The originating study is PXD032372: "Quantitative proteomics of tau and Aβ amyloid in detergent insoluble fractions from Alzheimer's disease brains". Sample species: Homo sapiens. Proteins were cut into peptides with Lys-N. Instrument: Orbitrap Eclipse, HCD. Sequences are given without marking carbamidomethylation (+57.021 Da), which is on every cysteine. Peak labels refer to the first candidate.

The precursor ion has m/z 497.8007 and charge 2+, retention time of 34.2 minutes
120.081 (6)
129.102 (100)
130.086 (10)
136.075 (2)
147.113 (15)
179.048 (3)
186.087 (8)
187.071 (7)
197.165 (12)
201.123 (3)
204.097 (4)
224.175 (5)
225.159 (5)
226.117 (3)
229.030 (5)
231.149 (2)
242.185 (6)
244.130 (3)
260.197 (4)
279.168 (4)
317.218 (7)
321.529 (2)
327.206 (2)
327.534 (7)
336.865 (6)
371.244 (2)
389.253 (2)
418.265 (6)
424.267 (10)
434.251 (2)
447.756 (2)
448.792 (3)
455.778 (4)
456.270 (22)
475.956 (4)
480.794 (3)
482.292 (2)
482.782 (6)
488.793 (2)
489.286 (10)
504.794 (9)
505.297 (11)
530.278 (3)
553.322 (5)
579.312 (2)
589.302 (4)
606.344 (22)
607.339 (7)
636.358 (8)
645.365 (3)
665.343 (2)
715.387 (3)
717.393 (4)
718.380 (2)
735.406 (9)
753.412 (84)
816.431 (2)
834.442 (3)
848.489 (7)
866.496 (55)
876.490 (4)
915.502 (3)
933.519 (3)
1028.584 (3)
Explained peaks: 147.11 y1, 260.20 y2, 317.22 y3, 418.27 y4, 505.30 y5, 606.34 y6, 753.41 y7, 866.50 y8, 242.19 b2, 389.25 b3, 735.41 b7, 848.49 b8, 129.10 y1-H2O, 130.09 y1-NH3, 201.12 y4-NH3 2+, 224.18 b2-H2O, 225.16 b2-NH3, 371.24 b3-H2O, 717.39 b7-H2O, 718.38 b7-NH3, 488.79 precursor-H2O 2+, 489.29 precursor-NH3 2+, 120.08 immonium F
Peptide: KLFTSTGLK - secure
PTMs: none; Chemical formula: C46H79N11O13; Mass error: +1.0 ppm; Explained intensity: 66%; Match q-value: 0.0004; Protein: A-kinase anchor protein 12 (AKAP12, Q02952); Taxon: Homo sapiens; Stretches of unproven order: none